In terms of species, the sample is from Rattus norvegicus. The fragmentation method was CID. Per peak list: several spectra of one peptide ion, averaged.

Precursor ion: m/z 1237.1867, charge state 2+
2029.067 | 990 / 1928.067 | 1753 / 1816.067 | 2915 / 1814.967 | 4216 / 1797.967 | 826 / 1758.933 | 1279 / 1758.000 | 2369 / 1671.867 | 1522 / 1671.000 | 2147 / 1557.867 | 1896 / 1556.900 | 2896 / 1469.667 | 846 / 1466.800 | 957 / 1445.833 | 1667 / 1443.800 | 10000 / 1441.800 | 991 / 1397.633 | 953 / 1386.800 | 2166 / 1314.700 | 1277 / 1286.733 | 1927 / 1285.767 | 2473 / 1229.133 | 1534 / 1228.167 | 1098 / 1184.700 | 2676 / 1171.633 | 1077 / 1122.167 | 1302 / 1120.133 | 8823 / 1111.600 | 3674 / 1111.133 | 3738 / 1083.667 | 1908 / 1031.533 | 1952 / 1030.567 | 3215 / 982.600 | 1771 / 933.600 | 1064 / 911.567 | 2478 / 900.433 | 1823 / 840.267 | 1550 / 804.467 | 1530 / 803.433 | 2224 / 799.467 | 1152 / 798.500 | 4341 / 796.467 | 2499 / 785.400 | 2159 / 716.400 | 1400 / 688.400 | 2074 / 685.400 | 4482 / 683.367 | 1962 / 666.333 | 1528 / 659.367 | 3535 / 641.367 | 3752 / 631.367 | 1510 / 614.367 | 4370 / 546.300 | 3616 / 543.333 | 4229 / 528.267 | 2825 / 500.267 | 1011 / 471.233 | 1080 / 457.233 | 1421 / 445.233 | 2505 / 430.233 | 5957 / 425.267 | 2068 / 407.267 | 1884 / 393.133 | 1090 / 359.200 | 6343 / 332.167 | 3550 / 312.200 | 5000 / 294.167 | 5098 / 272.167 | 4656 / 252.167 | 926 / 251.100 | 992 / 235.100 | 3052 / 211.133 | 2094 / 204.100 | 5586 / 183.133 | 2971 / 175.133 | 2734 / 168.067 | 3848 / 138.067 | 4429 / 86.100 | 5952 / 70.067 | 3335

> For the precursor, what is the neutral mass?
2472.359 Da, which is the difference m/z − 1.00728 multiplied by 2.

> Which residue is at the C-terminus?
R, arginine.

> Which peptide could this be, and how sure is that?
AYPLTLGSNIGTTTTAILAALASPR
Est. probability: 99%

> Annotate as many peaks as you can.
70.067 [Imm-P], 235.100 [b2], 272.167 [y2], 332.167 [b3], 359.200 [y3], 430.233 [y4], 445.233 [b4], 528.267 [b5-H2O], 543.333 [y5], 546.300 [b5], 614.367 [y6], 641.367 [b6-H2O], 659.367 [b6], 685.400 [y7], 688.400 [a7], 716.400 [b7], 785.400 [b8-H2O], 798.500 [y8], 803.433 [b8], 900.433 [b9-NH3], 911.567 [y9], 982.600 [y10], 1030.567 [b10], 1083.667 [y11], 1111.133 [y23-H2O++], 1111.600 [y23-NH3++], 1120.133 [y23++], 1171.633 [b12-NH3], 1184.700 [y12], 1228.167 [prec-H2O++], 1285.767 [y13], 1386.800 [y14], 1443.800 [y15], 1556.900 [y16], 1671.000 [y17], 1758.000 [y18], 1797.967 [y19-NH3], 1814.967 [y19], 1928.067 [y20], 2029.067 [y21]

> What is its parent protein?
Sodium-dependent phosphate transport protein 2A (Slc34a1, Q06496), residues 438 to 462.